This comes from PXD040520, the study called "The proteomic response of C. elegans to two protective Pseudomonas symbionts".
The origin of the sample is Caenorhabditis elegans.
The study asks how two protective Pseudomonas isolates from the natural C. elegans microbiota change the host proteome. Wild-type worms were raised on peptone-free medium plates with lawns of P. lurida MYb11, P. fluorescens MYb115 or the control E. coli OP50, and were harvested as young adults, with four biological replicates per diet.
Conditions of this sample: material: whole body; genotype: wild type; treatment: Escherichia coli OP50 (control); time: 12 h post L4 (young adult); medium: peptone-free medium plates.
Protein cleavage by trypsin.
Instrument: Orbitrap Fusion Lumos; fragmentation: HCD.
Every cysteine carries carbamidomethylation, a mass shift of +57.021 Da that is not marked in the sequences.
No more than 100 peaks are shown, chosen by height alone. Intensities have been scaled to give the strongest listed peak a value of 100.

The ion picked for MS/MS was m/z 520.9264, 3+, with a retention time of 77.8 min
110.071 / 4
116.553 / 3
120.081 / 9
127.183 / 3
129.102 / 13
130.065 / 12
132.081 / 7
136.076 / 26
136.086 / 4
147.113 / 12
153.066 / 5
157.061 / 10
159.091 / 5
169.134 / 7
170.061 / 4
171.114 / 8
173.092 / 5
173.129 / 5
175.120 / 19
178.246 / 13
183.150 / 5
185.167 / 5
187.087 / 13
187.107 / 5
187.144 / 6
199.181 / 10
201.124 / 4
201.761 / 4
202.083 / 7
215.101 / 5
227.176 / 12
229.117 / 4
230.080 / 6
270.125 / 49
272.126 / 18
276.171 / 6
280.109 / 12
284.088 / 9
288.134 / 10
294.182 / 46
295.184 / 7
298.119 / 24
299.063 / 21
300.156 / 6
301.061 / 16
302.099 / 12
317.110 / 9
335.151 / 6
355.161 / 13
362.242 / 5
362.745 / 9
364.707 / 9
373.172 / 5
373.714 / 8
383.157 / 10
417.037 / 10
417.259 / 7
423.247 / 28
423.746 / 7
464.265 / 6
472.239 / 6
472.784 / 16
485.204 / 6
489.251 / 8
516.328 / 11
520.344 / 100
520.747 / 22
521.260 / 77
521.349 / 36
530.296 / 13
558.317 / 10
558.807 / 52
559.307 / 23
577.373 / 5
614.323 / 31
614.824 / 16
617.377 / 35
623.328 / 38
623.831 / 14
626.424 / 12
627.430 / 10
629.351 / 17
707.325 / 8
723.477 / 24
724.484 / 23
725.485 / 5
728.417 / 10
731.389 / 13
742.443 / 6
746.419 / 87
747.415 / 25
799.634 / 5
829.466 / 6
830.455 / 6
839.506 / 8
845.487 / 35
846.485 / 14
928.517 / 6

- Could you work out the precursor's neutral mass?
  1559.757 Da, calculated as (m/z − 1.00728) × 3.

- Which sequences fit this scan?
  EWEGDVVETVNKR
Est. probability: 0.99

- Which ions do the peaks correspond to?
  746.419 [y6]; 558.807 [y10^2+]; 623.328 [y11^2+]; 617.377 [y5]; 845.487 [y7]; 614.323 [y11-18^2+]; 423.247 [y7^2+]; 747.415 [y6 isotope]; 298.119 [b2-18]; 559.307 [y10^2+ isotope]; 175.120 [y1]; 272.126 [int(GDV)]; 472.784 [y8^2+]; 614.824 [y11-18^2+ isotope]; 623.831 [y11^2+ isotope]; 846.485 [y7 isotope]; 530.296 [y9^2+]; 302.099 [int(EGD)]; 516.328 [y4]; 288.134 [a2]; 284.088 [int(EGD-18)]; 364.707 [y6-18^2+]; 373.714 [y6^2+]; 423.746 [y7^2+ isotope]; 417.259 [y3]; 464.265 [y8-17^2+]; 173.129 [int(TV-28)]; 159.091 [immonium W]; 201.124 [int(TV)]

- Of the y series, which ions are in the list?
  y1, y3, y4, y5, y6, y7, y8, y9, y10 and y11.

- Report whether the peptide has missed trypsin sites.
  n = 1; after K12.

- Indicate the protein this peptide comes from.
  Prolyl 4-hydroxylase subunit alpha-1 (dpy-18, Q10576), residues 381 to 393.

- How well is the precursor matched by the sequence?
  The error is -0.4 ppm relative to the theoretical m/z of 520.9266.